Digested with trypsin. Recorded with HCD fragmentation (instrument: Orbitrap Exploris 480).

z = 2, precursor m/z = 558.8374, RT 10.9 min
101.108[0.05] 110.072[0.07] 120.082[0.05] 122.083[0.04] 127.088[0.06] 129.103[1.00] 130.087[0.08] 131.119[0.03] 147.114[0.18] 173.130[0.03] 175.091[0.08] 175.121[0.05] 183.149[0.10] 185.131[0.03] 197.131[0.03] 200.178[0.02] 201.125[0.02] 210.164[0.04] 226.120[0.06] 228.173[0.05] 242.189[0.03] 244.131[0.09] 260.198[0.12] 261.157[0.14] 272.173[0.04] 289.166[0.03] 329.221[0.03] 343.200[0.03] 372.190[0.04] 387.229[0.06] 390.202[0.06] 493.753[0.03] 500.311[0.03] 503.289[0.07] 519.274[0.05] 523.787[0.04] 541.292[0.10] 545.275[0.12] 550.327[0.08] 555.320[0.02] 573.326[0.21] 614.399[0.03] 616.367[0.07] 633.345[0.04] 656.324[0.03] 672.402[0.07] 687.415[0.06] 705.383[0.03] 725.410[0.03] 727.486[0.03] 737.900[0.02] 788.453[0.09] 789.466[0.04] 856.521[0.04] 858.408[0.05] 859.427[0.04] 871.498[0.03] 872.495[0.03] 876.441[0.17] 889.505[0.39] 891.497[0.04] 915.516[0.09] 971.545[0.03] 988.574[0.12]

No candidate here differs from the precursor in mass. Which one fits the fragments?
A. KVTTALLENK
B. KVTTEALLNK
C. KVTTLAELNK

KVTTALLENK, listed as A. b and y ion matches: 14 for A, 9 for B and 11 for C.

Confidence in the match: 99%
Explained peaks: 147.11 = y1 | 261.16 = y2 | 390.20 = y3 | 503.29 = y4 | 616.37 = y5 | 687.42 = y6 | 788.45 = y7 | 889.51 = y8 | 988.57 = y9 | 228.17 = b2 | 329.22 = b3 | 614.40 = b6 | 727.49 = b7 | 856.52 = b8 | 129.10 = y1-H2O | 130.09 = y1-NH3 | 244.13 = y2-NH3 | 372.19 = y3-H2O | 871.50 = y8-H2O | 971.55 = y9-NH3 | 210.16 = b2-H2O | 101.11 = a1 | 200.18 = a2 | 550.33 = p-NH3^2 | 387.23 = int(TTAL)
Looks chimeric with: AMDKVPTDIK, charge 2, m/z 559.30; its peaks: 260.20 = y2 | 545.28 = b5 | 573.33 = y5 | 672.40 = y6 | 858.41 = b8 | 915.52 = y8